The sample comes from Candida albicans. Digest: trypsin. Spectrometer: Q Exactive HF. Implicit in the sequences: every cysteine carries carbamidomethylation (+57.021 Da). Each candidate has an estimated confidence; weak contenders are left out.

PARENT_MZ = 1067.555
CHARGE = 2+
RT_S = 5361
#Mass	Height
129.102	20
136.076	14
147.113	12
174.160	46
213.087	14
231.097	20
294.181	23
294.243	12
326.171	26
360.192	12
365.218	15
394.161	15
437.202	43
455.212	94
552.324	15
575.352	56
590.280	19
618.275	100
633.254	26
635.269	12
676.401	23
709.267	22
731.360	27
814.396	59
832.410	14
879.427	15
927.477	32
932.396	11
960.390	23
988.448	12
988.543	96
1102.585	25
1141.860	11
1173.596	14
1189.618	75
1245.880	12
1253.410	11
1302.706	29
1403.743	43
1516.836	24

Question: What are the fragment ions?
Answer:
129.10 → y1-H2O
136.08 → immonium Y
147.11 → y1
213.09 → int TE-H2O
231.10 → int TE
294.18 → y2
326.17 → b3
365.22 → y3
394.16 → int TEY
437.20 → b4-H2O
455.21 → b4
575.35 → y5
590.28 → a5
618.28 → b5
676.40 → y6
731.36 → b6
814.40 → b7-H2O
832.41 → b7
927.48 → b8-H2O
988.54 → y9
1102.59 → y10
1189.62 → y11
1302.71 → y12
1403.74 → y13
1516.84 → y14

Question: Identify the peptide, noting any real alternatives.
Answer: [-17.0265]-QITEYLTLSNPTNTPLAFK (prob. 99%)

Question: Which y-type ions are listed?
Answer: y1, y2, y3, y5, y6, y9, y10, y11, y12, y13 and y14.